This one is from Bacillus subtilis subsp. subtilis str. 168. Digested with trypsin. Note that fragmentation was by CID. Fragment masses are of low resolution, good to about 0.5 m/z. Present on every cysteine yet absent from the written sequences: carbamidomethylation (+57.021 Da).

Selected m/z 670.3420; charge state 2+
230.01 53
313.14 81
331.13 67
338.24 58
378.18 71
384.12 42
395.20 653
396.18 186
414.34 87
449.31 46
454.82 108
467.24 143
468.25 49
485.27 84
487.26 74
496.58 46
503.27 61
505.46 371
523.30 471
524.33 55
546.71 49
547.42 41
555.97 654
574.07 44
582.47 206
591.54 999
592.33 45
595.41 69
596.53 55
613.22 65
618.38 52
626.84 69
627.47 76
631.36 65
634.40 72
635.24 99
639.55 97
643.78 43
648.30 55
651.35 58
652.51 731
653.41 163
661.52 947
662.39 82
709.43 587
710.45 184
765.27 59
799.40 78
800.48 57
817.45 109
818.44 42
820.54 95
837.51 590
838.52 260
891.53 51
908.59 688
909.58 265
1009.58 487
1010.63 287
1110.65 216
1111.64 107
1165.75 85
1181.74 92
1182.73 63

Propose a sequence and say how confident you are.
SAATTAQWKGYR, secure

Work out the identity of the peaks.
b4-H2O (313.14), b4 (331.13), y2 (338.24), y3-NH3 (378.18), y3 (395.20), y3 isotope (396.18), b5-H2O (414.34), y7++ (454.82), b6-H2O (485.27), b6 (503.27), y8++ (505.46), y4 (523.30), y4 isotope (524.33), y9++ (555.97), y10-H2O++ (582.47), y10++ (591.54), y11++ (626.84), b7 (631.36), p-H2O++ (661.52), y5 (709.43), y5 isotope (710.45), b8-H2O (799.40), b8 (817.45), b8 isotope (818.44), y6-NH3 (820.54), y6 (837.51), y6 isotope (838.52), y7-NH3 (891.53), y7 (908.59), y7 isotope (909.58), y8 (1009.58), y8 isotope (1010.63), y9 (1110.65), y9 isotope (1111.64), b11 (1165.75), y10 (1181.74), y10 isotope (1182.73)

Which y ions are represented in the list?
y2, y3, y4, y5, y6, y7, y8, y9, y10 and y11.

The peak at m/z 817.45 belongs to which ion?
The ion observed at m/z 817.45 is b8. It represents the first 8 residues (SAATTAQW), charge 1+.

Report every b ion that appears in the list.
b4, b6, b7, b8 and b11.